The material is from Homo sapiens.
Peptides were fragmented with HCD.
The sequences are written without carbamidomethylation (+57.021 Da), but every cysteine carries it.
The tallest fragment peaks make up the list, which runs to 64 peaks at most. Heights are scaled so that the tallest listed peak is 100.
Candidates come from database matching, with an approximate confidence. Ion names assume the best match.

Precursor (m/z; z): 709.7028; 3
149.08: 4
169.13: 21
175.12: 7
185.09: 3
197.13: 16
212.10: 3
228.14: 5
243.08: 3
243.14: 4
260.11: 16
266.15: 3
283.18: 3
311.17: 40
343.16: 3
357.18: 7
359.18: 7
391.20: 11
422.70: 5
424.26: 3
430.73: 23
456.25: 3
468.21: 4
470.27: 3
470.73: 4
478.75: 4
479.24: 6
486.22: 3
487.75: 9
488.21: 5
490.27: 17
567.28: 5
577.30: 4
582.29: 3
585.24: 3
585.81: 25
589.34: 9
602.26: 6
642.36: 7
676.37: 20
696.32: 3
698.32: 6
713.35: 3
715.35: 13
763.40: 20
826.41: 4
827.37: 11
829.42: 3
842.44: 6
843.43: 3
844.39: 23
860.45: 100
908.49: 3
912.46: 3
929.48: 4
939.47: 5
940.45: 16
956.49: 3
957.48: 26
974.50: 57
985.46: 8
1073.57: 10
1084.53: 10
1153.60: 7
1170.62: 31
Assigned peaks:
  175.12 y1 +R
  391.20 y3 +SE
  490.27 y4 +V
  589.34 y5 +V
  676.37 y6 +S
  763.40 y7 +S
  860.45 y8 +P
  430.73 y8^2
  974.50 y9 +N
  487.75 y9^2
  1073.57 y10 +V
  1170.62 y11 +P
  585.81 y11^2
  642.36 y12^2 +L
  260.11 b2 +MQ
  359.18 b3 +V
  602.26 b5 +EN
  715.35 b6 +L
  844.39 b7 +E
  957.48 b8 +L
  1153.60 b10 +PV
  842.44 y8-H2O
  843.43 y8-NH3
  956.49 y9-H2O
  478.75 y9-H2O^2
  479.24 y9-NH3^2
  577.30 y11-NH3^2
  243.08 b2-NH3
  585.24 b5-NH3
  698.32 b6-NH3
  827.37 b7-NH3
  939.47 b8-H2O
  940.45 b8-NH3
  929.48 a8
  169.13 internal-PV-CO
  185.09 internal-PS
  197.13 internal-PV
  212.10 internal-NP
  228.14 internal-QV
  243.14 internal-LE
  311.17 internal-PVN
  343.16 internal-VEN
  357.18 internal-QVE
  424.26 internal-LPVN
  486.22 internal-ENLE
  582.29 internal-PVNPSS
Possible peptides:
#1 MQVENLELPVNPSSVVSER - very strong, 99%
Explained intensity: 89%
Bond coverage: 15 of 18
Source protein: 5-hydroxytryptamine receptor 2C (HTR2C, P28335)
Measured neutral mass: 2126.087 Da
Residues the ladder does not order: M1-Q2, E4-N5, S17-E18